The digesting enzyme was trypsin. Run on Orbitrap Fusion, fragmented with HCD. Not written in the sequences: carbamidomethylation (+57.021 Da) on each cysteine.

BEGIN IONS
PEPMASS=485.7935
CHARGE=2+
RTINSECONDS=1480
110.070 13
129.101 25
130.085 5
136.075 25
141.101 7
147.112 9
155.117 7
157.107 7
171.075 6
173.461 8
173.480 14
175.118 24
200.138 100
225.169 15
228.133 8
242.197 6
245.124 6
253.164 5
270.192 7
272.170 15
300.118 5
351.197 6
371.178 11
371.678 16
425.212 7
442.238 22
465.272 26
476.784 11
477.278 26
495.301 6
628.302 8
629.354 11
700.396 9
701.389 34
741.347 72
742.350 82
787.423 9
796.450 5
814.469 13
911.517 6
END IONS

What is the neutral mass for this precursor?
Take the m/z, subtract 1.00728, multiply what remains by 2, and you get 969.572 Da.

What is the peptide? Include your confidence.
RIPQTLSR
Estimated confidence: high
Alternative assignments: none close

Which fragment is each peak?
701.389 = y6+ | 477.278 = precursor-NH3++ | 175.118 = y1+ | 814.469 = y7+ | 476.784 = precursor-H2O++ | 270.192 = b2+ | 157.107 = y1-H2O+ | 495.301 = b4+ | 351.197 = y6++ | 245.124 = y2-NH3+ | 242.197 = a2+ | 796.450 = b7+ | 253.164 = b2-NH3+

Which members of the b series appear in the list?
b2, b4 and b7.

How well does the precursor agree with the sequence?
With a calculated m/z of 485.7933, the error comes to +0.5 ppm.

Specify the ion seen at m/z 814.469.
m/z 814.469: y7+, the last 7 residues (IPQTLSR), charge 1+.

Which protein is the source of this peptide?
Serine threonine-phosphatase 1 regulatory subunit 10-like protein (ROHU_025156, A0A498MTQ7), residues 841 to 848.